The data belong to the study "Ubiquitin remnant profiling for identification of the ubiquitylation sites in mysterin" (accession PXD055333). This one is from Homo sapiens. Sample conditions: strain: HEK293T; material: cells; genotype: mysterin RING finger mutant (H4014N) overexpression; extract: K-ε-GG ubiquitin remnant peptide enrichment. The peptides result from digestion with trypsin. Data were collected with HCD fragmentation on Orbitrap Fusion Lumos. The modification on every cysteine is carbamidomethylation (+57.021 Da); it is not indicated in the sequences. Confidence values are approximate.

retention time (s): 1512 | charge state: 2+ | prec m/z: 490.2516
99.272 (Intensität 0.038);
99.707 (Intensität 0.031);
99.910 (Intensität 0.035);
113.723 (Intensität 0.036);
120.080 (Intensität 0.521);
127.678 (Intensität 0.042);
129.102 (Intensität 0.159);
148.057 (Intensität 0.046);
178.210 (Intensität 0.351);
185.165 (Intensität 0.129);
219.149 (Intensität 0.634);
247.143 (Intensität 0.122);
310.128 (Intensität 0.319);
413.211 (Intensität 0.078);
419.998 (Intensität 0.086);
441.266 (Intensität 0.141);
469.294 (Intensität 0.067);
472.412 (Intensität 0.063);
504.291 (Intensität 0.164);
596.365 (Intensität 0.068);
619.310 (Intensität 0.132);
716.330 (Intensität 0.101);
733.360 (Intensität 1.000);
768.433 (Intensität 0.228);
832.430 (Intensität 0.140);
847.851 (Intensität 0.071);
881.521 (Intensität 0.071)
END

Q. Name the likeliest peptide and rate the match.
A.
1. FVNDK[GG]SR 99%

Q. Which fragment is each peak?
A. 504.291 -> y3, 619.310 -> y4, 733.360 -> y5, 832.430 -> y6, 247.143 -> b2, 716.330 -> y5-NH3, 219.149 -> a2, 120.080 -> immonium F

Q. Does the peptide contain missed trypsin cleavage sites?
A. No missed cleavages.